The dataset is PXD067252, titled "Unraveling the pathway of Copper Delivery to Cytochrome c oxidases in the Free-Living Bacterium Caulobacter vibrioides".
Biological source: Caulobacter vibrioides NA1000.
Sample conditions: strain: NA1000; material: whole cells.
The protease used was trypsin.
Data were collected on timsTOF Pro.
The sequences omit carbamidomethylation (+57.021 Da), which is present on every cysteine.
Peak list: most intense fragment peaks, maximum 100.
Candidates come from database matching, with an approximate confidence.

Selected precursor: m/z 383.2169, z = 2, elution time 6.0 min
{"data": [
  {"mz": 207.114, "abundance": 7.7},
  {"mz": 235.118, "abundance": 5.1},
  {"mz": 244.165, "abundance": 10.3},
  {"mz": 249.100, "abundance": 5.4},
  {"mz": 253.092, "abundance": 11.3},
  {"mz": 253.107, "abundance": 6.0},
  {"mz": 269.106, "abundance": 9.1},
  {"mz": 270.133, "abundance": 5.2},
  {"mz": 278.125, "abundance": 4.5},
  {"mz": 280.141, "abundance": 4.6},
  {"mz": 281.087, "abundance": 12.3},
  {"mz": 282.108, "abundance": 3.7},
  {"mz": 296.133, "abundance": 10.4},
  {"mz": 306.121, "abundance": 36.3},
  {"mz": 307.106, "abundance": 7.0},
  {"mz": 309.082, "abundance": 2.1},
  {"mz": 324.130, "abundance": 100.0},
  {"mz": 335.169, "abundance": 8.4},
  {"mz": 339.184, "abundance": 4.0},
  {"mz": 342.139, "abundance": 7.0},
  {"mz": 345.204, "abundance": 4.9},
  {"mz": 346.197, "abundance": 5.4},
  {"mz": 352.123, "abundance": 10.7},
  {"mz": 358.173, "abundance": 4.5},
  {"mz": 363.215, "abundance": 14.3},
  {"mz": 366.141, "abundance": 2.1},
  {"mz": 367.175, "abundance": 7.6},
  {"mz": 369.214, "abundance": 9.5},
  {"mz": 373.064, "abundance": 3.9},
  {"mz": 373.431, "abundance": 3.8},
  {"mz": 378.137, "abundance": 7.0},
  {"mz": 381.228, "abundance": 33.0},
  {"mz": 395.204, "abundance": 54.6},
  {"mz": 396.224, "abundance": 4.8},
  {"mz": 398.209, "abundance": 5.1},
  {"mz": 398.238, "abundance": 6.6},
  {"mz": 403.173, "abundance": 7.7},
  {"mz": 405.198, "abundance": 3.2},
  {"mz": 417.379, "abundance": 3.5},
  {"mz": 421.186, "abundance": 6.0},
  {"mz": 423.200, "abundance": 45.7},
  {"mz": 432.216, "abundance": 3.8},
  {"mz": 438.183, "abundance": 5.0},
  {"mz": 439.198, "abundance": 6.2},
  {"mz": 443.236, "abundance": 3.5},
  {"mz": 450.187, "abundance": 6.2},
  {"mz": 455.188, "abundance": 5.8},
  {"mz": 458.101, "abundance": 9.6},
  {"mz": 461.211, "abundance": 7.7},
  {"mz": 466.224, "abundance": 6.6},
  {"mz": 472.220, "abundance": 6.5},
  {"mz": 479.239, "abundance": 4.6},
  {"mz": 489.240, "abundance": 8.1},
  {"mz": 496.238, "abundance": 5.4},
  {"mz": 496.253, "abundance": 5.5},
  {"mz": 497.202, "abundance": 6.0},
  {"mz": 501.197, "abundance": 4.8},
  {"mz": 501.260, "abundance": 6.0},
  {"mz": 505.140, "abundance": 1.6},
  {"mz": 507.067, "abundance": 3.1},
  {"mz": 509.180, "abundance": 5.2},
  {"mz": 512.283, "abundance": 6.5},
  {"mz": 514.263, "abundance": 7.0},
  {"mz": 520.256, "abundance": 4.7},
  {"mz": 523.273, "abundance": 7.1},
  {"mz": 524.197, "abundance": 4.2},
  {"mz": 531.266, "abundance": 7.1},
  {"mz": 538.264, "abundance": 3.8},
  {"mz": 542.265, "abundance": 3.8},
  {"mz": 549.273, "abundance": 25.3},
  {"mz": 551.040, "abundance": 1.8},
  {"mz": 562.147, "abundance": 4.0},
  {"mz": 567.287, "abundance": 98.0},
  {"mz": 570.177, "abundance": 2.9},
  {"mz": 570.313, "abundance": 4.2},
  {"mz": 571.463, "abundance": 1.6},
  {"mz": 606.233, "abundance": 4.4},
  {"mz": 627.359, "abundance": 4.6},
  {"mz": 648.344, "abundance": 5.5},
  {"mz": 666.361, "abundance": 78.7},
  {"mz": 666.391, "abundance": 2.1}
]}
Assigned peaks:
324.130 internal-ADH
567.287 y5+
666.361 y6+
423.200 internal-VADH
381.228 y3+
549.273 y5-H2O+
363.215 y3-H2O+
244.165 y2+
421.186 internal-ADHP
496.253 y4+
648.344 y6-H2O+
Assignment: VVADHPK (near certain, 99%)
Modifications: none; Theoretical neutral mass: 764.4181 Da; Mass error: +1.5 ppm; Explained intensity: 47%; Bond coverage: 5 of 6; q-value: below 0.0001; From protein: Multifunctional fatty acid oxidation complex subunit alpha FadJ (CCNA_00074, A0A0H3C4F3)